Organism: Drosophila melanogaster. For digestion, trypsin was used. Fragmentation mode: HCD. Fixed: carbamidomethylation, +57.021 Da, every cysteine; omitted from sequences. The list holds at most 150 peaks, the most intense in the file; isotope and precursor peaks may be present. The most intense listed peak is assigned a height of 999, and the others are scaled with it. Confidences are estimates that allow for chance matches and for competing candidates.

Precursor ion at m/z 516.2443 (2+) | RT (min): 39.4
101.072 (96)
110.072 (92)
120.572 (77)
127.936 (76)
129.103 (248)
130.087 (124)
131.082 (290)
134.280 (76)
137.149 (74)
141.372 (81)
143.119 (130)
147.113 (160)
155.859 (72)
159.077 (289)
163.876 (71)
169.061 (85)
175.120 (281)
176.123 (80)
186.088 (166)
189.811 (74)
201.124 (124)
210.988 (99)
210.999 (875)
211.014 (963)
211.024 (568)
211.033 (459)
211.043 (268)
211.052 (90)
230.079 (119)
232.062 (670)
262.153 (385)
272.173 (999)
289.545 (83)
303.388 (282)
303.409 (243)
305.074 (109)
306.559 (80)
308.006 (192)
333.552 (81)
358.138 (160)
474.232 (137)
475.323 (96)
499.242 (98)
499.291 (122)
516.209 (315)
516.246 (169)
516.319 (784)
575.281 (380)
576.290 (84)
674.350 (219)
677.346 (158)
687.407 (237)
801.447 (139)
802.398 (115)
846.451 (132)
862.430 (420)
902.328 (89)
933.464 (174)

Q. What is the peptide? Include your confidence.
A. DNQVTPDSR (prob. 99%)

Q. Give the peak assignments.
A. 101.072 imm(Q), 175.120 y(1), 176.123 y(1) M+1, 230.079 b(2), 262.153 y(2), 358.138 b(3), 474.232 y(4), 516.246 precursor^2, 575.281 y(5), 576.290 y(5) M+1, 674.350 y(6)

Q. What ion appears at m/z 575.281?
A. Assignment for m/z 575.281: y(5), i.e. the last 5 residues (TPDSR), charge 1+.

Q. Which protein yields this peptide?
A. Ubiquinone biosynthesis protein COQ4 homolog, mitochondrial (Coq4, Q9VVG6), residues 141 to 149 (not unique: other genes encoding it, 1).

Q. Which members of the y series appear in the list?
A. y1, y2, y4, y5 and y6.

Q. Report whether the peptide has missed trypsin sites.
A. Count: 0.